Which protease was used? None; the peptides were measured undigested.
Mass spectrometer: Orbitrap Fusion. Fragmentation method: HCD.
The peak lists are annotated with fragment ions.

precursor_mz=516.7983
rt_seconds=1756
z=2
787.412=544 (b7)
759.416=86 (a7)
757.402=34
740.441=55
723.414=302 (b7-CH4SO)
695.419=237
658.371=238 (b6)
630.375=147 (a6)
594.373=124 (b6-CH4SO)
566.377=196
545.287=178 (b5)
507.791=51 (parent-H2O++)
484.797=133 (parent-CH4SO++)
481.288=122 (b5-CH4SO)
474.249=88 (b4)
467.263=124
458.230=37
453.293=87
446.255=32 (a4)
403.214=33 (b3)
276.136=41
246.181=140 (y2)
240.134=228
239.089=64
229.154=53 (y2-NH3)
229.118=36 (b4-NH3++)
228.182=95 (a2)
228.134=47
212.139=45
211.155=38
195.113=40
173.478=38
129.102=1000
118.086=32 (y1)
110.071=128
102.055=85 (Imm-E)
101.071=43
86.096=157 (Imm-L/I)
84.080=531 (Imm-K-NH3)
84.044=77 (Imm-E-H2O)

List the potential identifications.
RVM(ox)AAIEKV (99%)